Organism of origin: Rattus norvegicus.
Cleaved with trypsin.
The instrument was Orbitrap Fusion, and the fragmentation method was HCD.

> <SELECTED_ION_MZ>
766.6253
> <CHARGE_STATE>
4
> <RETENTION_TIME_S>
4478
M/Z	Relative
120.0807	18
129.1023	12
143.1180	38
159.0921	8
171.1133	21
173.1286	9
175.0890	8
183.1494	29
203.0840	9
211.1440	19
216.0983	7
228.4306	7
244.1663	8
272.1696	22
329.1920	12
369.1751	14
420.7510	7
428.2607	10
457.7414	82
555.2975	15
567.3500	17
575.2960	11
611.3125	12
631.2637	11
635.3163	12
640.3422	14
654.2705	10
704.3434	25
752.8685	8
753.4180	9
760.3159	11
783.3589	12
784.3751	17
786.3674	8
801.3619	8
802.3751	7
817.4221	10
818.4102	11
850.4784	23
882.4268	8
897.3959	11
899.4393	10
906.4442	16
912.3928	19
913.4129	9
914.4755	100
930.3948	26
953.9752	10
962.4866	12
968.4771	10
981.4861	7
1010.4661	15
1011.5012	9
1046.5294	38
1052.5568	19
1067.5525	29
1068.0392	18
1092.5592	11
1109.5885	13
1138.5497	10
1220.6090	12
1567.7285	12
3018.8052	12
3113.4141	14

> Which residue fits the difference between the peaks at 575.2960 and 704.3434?
The interval measures 129.0474 and matches glutamate (E), residue mass 129.0426.

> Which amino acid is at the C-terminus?
R = arginine.

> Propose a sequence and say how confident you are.
1. GLTDEDGLEPIIDKPPEDSQPLEM(+15.99)VGPR - 99%

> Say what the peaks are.
143.1180 is a(2), 171.1133 is b(2), 183.1494 is PI-CO internal, 211.1440 is PI internal, 216.0983 is SQ internal, 244.1663 is a(3), 272.1696 is y(2), 329.1920 is y(3), 369.1751 is b(4)-H2O, 428.2607 is y(4), 457.7414 is y(8)++, 567.3500 is PIIDK internal, 575.2960 is y(5), 631.2637 is b(6), 640.3422 is y(6)-CH4SO, 654.2705 is PPEDSQ internal, 704.3434 is y(6), 783.3589 is b(8)-H2O, 784.3751 is y(14)++, 801.3619 is b(8), 817.4221 is y(7), 850.4784 is y(8)-CH4SO, 912.3928 is b(9)-H2O, 914.4755 is y(8), 930.3948 is b(9), 953.9752 is y(17)-NH3++, 962.4866 is y(17)++, 1011.5012 is b(19)++, 1067.5525 is y(19)++, 1567.7285 is y(14)

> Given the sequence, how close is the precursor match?
Against the calculated m/z of 766.6261, the error is -1.1 ppm.